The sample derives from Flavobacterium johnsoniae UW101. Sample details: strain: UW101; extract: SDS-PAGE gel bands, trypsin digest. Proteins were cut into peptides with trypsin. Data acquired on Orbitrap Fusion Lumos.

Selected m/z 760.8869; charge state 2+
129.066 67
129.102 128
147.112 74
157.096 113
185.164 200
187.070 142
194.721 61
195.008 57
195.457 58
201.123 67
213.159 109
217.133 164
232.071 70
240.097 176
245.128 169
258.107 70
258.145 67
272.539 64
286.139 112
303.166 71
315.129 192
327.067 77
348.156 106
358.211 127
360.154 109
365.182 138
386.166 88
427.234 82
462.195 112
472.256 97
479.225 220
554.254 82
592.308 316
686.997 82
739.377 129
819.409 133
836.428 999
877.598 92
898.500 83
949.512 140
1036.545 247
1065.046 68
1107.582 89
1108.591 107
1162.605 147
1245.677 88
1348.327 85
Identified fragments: 147.112 y1 +K | 365.182 y2 +W[+31.9898] | 479.225 y3 +N | 592.308 y4 +L | 739.377 y5 +F | 836.428 y6 +P | 949.512 y7 +L | 1036.545 y8 +S | 1107.582 y9 +A | 157.096 b2 +VG | 286.139 b3 +E | 348.156 y2-NH3 | 462.195 y3-NH3 | 819.409 y6-NH3 | 554.254 b6-H2O | 129.102 a2 | 258.145 a3 | 187.070 int(GE) | 201.123 int(SL) | 217.133 int(PF-CO) | 240.097 int(EQ-H2O) | 245.128 int(PF) | 258.107 int(EQ) | 315.129 int(GEQ) | 358.211 int(LPF) | 386.166 int(GEQA) | 472.256 int(PFLN) | 1108.591 y9 iso1
Sequence: VGEQASLPFLNW[+31.9898]K (high)
Modified residues: dioxidation on W12
Calculated mass: 1519.7671 Da
Bond coverage: 11 of 12
Source protein: non-specific protein-tyrosine kinase (wzc, A5FN22)
Protein's organism: Flavobacterium johnsoniae
Neutral mass: 1519.759 Da
Order not fixed by the main ion series: V1-G2